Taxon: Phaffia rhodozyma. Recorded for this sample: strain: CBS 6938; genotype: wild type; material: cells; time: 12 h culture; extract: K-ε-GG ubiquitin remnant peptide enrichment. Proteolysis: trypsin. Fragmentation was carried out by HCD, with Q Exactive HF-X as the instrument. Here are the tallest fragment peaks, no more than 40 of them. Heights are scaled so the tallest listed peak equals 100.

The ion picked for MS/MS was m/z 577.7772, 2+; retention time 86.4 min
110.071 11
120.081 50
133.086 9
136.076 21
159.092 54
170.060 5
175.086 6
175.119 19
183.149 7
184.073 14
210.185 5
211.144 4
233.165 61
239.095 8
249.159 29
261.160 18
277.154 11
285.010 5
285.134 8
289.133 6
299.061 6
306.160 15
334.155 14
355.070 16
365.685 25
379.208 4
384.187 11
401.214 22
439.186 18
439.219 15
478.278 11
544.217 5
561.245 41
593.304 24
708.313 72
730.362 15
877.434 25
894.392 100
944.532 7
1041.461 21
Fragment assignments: [(175.119, "y1+ +R"), (401.214, "y3+ +PE"), (561.245, "y4+ +C(+57.02)"), (708.313, "y5+ +F"), (894.392, "y6+ +W"), (1041.461, "y7+ +F"), (261.160, "b2+ +IF"), (384.187, "y3-NH3+"), (544.217, "y4-NH3+"), (439.186, "y6-NH3++"), (233.165, "a2+"), (306.160, "FW-CO internal"), (334.155, "FW internal"), (120.081, "imm. F"), (159.092, "imm. W")]
Potential peptides:
1. IFWFC(+57.02)PER, very high, 99%
Mods: carbamidomethylation on C5
Elemental formula: C56H75N13O12S
Calculated monoisotopic mass: 1153.5379 Da
Error: +1.7 ppm
Explained intensity: 64%
Cleavages seen: 6 of 7
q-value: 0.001
Source protein: Membrane coat complex Retromer, subunit VPS5/SNX1, Sorting nexins, and related PX domain-containing proteins (A0A0F7SKC6)
Protein's organism: Phaffia rhodozyma
Measured neutral mass: 1153.540 Da